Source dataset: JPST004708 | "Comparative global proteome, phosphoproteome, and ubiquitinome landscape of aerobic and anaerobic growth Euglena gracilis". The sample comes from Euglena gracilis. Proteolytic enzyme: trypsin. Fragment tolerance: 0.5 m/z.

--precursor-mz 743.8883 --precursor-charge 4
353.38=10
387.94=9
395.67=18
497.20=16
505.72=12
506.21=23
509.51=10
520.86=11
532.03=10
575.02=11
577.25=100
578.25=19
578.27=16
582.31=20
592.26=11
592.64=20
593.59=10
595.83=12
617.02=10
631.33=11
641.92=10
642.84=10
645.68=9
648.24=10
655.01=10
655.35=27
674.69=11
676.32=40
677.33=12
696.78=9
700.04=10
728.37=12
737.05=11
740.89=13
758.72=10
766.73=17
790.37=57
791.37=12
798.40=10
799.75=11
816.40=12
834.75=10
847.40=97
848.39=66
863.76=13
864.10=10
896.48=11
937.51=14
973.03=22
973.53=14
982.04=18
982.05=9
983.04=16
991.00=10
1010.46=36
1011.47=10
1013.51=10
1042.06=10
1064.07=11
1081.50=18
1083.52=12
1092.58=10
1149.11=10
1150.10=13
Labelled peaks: y4 = 577.25, y5 +V = 676.32, y6 +N = 790.37, y7 +G = 847.40, y8 +Y = 1010.46, y9 +A = 1081.50, b18^2 = 896.48, b20^2 +TA = 982.04, b21^2 +Y = 1064.07, b22^2 +G = 1092.58, b23^2 +N = 1149.11, y4 M+1 = 578.25, y5 M+1 = 677.33, y6 M+1 = 791.37, y7 M+1 = 848.39, y8 M+1 = 1011.47
Peptide call: IGTLSEADLAVHKSAALLTAYGNVESWR
ID confidence: 0.90
Molecular formula: C132H210N36O42
Calculated mass: 2971.5403 Da
Mass error: -5.5 ppm
Share of listed intensity explained: 47%
Bonds covered: 7 of 27
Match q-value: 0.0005
Measured neutral mass: 2971.524 Da